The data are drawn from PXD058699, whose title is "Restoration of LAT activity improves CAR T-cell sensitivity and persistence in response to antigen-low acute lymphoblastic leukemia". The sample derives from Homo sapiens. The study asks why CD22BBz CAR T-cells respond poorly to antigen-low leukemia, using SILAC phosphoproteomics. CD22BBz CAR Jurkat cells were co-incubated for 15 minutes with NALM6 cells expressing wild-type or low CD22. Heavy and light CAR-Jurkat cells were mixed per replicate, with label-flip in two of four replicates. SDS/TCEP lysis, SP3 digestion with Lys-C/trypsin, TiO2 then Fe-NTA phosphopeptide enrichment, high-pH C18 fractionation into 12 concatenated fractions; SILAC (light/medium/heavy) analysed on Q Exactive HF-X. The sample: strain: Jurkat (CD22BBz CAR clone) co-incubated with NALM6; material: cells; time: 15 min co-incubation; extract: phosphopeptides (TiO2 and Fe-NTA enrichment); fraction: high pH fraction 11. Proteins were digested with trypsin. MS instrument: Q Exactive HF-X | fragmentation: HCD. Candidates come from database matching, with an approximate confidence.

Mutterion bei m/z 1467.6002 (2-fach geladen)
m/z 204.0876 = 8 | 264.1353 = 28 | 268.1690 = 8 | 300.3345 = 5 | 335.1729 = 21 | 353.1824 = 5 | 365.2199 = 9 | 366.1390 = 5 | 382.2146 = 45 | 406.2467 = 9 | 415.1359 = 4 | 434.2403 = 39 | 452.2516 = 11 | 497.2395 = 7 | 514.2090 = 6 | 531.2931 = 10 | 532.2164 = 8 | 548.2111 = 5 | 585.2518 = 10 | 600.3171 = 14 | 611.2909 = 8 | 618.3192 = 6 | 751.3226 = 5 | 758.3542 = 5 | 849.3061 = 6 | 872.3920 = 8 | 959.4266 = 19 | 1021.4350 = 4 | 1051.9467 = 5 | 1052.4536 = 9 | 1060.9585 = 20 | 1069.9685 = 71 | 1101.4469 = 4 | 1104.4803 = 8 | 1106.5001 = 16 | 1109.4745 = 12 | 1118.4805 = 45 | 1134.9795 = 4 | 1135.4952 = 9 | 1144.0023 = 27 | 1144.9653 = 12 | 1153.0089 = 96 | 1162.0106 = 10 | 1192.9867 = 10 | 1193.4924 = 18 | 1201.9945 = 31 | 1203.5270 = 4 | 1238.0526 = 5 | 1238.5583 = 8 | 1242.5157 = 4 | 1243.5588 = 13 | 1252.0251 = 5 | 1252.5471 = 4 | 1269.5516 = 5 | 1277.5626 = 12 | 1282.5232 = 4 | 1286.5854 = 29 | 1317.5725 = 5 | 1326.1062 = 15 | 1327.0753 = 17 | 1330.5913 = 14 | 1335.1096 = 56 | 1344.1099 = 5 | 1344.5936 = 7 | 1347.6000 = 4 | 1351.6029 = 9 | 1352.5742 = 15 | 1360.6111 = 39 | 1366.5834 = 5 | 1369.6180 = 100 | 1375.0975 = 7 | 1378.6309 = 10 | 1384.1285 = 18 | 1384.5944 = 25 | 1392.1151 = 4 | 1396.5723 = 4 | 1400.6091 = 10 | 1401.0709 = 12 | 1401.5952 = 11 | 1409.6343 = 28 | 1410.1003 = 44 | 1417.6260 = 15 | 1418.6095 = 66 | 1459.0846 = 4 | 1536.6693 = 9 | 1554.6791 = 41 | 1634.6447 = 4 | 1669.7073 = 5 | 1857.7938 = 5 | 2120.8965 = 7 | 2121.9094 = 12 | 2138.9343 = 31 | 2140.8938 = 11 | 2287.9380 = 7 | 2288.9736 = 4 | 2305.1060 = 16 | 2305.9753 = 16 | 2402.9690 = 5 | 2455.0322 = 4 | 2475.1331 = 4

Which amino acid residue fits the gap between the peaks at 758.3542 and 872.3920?
The gap equals 114.0378 and corresponds to asparagine (N), which has a residue mass of 114.0429.

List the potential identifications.
S(+79.97)PPAVPS(+79.97)PPSSTDHSSHFSNFNDNSR(+6.02)
How sure: firm, 98%

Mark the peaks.
264.1353,b_3-H3PO4
268.1690,y_2
335.1729,b_4-H3PO4
365.2199,internal PPAV
382.2146,y_3
415.1359,b_4-H2O
434.2403,b_5-H3PO4
497.2395,y_4
514.2090,b_5-H2O
531.2931,b_6-H3PO4
532.2164,b_5
585.2518,internal PPSSTD
611.2909,y_5
758.3542,y_6
872.3920,y_7
959.4266,y_8
1021.4350,y_18^2
1060.9585,y_19-H2O^2
1069.9685,y_19^2
1104.4803,y_20-H3PO4^2
1106.5001,y_9
1144.9653,y_20-NH3^2
1153.0089,y_21-H3PO4^2
1192.9867,y_21-H2O^2
1193.4924,y_21-NH3^2
1201.9945,y_21^2
1238.0526,y_23-H3PO4^2
1238.5583,y_23-H3PO4^2 M+1
1242.5157,y_22-H2O^2
1243.5588,y_10
1282.5232,b_13-H3PO4
1286.5854,y_24-H3PO4^2
1327.0753,y_24-NH3^2
1330.5913,y_11
1335.1096,y_25-H3PO4^2
1375.0975,y_25-H2O^2
1400.6091,y_12-NH3
1417.6260,y_12
1418.6095,p-H3PO4^2
1459.0846,p-NH3^2
1536.6693,y_13-H2O
1554.6791,y_13
1669.7073,y_14
1857.7938,y_16
2120.8965,y_19-H2O
2121.9094,y_19-NH3
2138.9343,y_19
2287.9380,y_20-H2O
2402.9690,y_21
2455.0322,b_23-H3PO4
2475.1331,y_23-H3PO4

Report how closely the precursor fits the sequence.
Compared with the calculated m/z (1467.5948), the error amounts to +3.7 ppm.

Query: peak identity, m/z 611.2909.
m/z 611.2909: y_5, the last 5 residues (NDNSR), charge 1+.